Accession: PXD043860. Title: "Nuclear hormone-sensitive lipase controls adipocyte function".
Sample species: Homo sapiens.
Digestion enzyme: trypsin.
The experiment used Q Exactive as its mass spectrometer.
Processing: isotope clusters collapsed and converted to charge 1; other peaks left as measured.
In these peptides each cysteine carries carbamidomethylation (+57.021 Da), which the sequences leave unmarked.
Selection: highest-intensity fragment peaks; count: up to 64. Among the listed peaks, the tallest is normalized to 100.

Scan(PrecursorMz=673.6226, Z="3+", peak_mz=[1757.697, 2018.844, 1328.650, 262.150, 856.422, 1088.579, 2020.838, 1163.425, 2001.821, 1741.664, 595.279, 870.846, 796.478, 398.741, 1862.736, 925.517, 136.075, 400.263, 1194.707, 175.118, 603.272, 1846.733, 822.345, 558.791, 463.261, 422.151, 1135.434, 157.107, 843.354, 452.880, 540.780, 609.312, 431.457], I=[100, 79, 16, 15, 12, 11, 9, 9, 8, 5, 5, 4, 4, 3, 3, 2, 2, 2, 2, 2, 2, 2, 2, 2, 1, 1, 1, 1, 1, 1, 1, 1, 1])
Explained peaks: 175.118 y(1) +R, 262.150 y(2) +S, 603.272 y(5) +PED, 856.422 y(7) +PR, 1862.736 y(15), 1163.425 b(9), 1757.697 b(14), 157.107 y(1)-H2O, 870.846 b(14)-NH3²⁺, 1135.434 a(9), 2018.844 precursor, 595.279 int PRPED
Sequences that fit: {"RNSCNQCNEPRPEDSR": "strong"}
Theoretical neutral mass: 2017.8443 Da; Precursor error: +0.8 ppm; Backbone bonds with an ion: 5 of 15